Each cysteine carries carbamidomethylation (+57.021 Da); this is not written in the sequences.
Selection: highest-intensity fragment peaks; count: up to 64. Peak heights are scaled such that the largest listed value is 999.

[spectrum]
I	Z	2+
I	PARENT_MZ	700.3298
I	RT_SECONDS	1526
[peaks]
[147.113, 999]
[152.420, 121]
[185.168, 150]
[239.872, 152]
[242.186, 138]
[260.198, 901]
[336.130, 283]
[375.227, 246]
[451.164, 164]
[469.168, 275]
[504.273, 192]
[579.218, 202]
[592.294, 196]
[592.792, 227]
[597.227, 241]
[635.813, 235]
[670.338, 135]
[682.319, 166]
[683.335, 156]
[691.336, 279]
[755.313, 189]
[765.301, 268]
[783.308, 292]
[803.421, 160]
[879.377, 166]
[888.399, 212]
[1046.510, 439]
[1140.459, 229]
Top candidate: ESHDQWIEDIK
ID confidence: 0.99
PTMs: none
Chemical formula: C61H90N16O22
Cleavages seen: 10 of 10
Neutral mass: 1398.645 Da
Residues the ladder does not order: none
Peak annotations:
y_1	147.113
y_2-H2O	242.186
y_2	260.198
b_3-H2O	336.130
y_3	375.227
b_4-H2O	451.164
b_4	469.168
y_4	504.273
b_5-H2O	579.218
y_9 2+	592.294
y_9 2+ iso1	592.792
b_5	597.227
y_10 2+	635.813
parent-H2O 2+	691.336
a_6	755.313
b_6-H2O	765.301
b_6	783.308
y_6	803.421
b_7-NH3	879.377
y_8	1046.510
b_9	1140.459

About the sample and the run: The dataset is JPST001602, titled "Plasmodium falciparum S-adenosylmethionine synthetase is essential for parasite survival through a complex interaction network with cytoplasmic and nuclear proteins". The sample: organism: Plasmodium falciparum; strain: NF54; extract: streptavidin pull-down of biotinylated proteins; method: nanoLC-MS/MS Orbitrap Exploris 480 DDA positive mode. The sample was digested using trypsin. Ion dissociation was performed by HCD.